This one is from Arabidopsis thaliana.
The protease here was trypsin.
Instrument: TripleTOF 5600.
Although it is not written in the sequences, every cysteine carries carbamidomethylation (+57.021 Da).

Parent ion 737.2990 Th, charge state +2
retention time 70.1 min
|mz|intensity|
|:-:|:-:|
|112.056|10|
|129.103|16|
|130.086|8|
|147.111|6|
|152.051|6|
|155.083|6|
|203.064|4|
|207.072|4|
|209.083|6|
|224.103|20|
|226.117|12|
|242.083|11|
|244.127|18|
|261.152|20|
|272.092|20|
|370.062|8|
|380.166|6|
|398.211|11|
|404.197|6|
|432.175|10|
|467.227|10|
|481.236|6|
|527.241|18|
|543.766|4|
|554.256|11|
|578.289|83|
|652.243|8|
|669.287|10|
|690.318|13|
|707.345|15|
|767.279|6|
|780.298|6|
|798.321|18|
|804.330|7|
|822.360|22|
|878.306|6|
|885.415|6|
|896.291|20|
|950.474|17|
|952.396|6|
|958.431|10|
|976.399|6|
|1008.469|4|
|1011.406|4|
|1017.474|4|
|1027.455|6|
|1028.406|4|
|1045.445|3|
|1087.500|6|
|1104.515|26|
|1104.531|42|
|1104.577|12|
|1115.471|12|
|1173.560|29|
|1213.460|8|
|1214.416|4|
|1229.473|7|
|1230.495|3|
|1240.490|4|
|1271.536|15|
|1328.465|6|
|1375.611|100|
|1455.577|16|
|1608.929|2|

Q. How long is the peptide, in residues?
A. 13 residues.

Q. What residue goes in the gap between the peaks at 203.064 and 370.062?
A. The residue matching the gap of 166.998 is serine (S) with phosphorylation, residue mass 166.998.

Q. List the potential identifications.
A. {"SDS[+79.9663]PGKDEPGYNK": "98%"}

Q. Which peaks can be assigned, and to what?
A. 130.09 y1-NH3; 147.11 y1; 203.06 b2; 244.13 y2-NH3; 261.15 y2; 272.09 b3-H3PO4; 370.06 b3; 467.23 y8-NH3 2+; 481.24 y4; 527.24 internal-PGKDE; 543.77 y10-H2O 2+; 554.26 b6-H3PO4; 578.29 y5; 652.24 b6; 669.29 b7-H3PO4; 690.32 y6-NH3; 707.35 y6; 798.32 b8-H3PO4; 822.36 y7; 878.31 b8-H2O; 896.29 b8; 950.47 y8; 952.40 b10-H3PO4; 1087.50 y10-NH3; 1104.53 y10; 1115.47 b11-H3PO4; 1173.56 y11-H3PO4; 1213.46 b11; 1271.54 y11

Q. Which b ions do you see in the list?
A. b2, b3, b6, b8 and b11.

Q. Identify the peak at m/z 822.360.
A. m/z 822.360, ion y7, the last 7 residues (DEPGYNK), charge 1+.

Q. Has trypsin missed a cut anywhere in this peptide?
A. Yes, 1: after K6.